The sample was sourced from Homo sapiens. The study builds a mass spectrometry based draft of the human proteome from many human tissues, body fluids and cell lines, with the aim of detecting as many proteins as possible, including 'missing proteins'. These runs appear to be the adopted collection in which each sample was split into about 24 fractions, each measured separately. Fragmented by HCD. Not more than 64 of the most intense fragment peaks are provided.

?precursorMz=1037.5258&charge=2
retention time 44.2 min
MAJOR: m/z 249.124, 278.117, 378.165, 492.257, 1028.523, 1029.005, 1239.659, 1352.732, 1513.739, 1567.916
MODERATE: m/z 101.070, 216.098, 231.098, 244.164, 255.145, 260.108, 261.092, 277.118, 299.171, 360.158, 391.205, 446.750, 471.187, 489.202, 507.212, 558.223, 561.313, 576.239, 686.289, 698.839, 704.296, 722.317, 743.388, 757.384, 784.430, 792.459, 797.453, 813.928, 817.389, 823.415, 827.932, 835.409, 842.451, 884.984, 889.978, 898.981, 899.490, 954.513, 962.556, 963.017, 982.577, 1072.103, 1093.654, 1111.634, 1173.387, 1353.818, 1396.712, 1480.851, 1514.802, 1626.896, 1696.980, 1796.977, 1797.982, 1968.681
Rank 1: EFTESQLQEGKHVIGLQM
Match confidence: good, 90%
Elemental formula: C90H144N24O30S
Calculated mass: 2073.0201 Da
Error: +8.2 ppm
Share of listed intensity explained: 59%
Bond coverage: 11 of 17
Protein: Transgelin (TAGLN, Q01995)
Protein positions: 162-179
Taxon: Homo sapiens
Residues whose order the peaks leave open: E1-F2, S5-Q6, Q8-K11, H12-V13
Peaks accounted for: 101.070 is Q immonium | 216.098 is internal SQ | 231.098 is internal TE | 249.124 is a2 | 260.108 is y2-H2O | 261.092 is y2-NH3 | 277.118 is b2 | 278.117 is y2 | 299.171 is internal GLQ | 360.158 is b3-H2O | 378.165 is b3 | 391.205 is y3 | 489.202 is b4-H2O | 507.212 is b4 | 561.313 is y5 | 576.239 is b5-H2O | 698.839 is b12-H2O^2+ | 704.296 is b6-H2O | 722.317 is b6 | 757.384 is b13^2+ | 784.430 is y14^2+ | 797.453 is y7 | 813.928 is b14^2+ | 817.389 is b7-H2O | 889.978 is b16-H2O^2+ | 898.981 is b16^2+ | 899.490 is b16^2+ 13C | 963.017 is b17^2+ | 1028.523 is p-H2O^2+ | 1029.005 is p-NH3^2+ | 1239.659 is y11 | 1352.732 is y12 | 1513.739 is b13